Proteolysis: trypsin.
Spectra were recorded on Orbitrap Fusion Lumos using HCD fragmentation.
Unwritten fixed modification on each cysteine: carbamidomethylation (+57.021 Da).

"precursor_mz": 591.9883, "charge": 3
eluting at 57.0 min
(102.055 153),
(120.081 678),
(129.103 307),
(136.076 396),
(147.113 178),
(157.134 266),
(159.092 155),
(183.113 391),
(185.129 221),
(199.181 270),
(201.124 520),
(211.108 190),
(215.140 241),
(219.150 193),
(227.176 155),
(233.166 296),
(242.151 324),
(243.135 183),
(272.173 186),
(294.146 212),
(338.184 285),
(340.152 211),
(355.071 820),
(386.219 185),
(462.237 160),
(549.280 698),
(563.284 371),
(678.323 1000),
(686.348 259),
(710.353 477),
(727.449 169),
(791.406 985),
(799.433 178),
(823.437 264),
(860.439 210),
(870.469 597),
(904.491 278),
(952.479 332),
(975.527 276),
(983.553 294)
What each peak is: 102.055 [immonium E], 129.103 [y1-H2O], 147.113 [y1], 215.140 [b2], 791.406 [y8], 799.433 [b8], 870.469 [b9], 904.491 [y9], 975.527 [y10], 983.553 [b10]
Putative peptide: TLVGNADKALKAMGGAEK, probability 0.90
Modifications: none
Elemental formula: C75H132N22O25S
Theoretical neutral mass: 1772.9455 Da
Intensity explained: 26%
Backbone bonds with an ion: 5 of 17
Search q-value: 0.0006
Further peaks fit a co-eluting peptide: EVELFTWEK (2+, m/z 590.80): 462.237 [y3], 563.284 [y4], 710.353 [y5], 823.437 [y6], 952.479 [y7]